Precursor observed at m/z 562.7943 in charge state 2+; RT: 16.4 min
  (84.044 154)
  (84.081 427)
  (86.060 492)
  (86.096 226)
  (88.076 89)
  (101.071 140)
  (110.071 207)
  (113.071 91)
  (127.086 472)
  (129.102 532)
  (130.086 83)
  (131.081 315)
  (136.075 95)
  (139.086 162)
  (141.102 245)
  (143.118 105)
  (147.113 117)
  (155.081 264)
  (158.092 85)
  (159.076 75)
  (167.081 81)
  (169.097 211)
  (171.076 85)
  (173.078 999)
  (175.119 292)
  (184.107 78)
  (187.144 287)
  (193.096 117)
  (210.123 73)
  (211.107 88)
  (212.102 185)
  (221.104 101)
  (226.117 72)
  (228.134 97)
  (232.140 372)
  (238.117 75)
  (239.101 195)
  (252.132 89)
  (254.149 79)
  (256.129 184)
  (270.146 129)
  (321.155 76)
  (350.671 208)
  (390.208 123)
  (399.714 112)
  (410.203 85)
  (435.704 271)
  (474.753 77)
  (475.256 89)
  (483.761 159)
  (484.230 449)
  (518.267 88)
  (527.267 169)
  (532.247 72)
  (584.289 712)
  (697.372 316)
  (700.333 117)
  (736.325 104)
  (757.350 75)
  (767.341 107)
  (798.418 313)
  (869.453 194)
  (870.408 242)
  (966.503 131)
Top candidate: (cam)-TPATLGHNTR - moderate
Observed mass: 1123.574 Da
Peak annotations:
175.119: y1
390.208: y3
527.267: y4
584.289: y5
697.372: y6
798.418: y7
399.714: y7^2+
869.453: y8
966.503: y9
483.761: y9^2+
159.076: b1
256.129: b2
158.092: y1-17
474.753: y9-18^2+
238.117: b2-18
410.203: b4-18
131.081: a1
228.134: a2
252.132: int PAT-18
270.146: int PAT
86.096: immonium L/I
110.071: immonium H
475.256: y9-18^2+ isotope

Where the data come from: The sample: genotype: wild type. Digestion: trypsin. Method used for fragmentation: HCD.